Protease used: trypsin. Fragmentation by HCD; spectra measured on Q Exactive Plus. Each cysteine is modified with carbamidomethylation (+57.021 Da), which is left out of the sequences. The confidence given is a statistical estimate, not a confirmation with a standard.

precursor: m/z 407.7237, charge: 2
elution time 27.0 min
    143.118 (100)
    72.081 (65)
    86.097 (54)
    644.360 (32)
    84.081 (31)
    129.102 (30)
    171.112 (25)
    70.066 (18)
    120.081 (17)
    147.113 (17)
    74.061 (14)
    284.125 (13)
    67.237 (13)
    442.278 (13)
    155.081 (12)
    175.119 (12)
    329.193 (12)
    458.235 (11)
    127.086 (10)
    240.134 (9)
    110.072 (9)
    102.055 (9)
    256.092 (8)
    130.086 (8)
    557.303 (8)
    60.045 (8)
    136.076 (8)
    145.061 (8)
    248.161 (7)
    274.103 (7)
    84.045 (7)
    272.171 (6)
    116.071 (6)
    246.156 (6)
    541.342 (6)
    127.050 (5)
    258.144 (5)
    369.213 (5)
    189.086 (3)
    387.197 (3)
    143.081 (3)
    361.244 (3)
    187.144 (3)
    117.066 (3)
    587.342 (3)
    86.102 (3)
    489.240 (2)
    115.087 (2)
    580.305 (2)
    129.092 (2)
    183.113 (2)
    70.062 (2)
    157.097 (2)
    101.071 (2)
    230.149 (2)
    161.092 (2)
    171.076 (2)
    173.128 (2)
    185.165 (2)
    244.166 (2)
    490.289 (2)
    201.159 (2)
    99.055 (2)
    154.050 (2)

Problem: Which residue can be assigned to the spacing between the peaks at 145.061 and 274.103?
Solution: Peak-to-peak difference 129.042; matches glutamate (E), residue mass 129.043.

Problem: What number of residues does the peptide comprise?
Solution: 8 residues.

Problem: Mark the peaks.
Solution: {"V immonium": 72.081, "L/I immonium": 86.097, "P immonium": 70.066, "y4": 442.278, "y1": 175.119, "y3": 329.193, "E immonium": 102.055, "b3-H2O": 256.092, "S immonium": 60.045, "b2": 145.061, "b3": 274.103, "E-H2O immonium": 84.045, "y2": 272.171, "y5": 541.342, "b2-H2O": 127.050, "a2": 117.066}

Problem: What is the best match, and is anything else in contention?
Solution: {"GSEVLGPR": "99%"}

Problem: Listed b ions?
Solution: b2 and b3.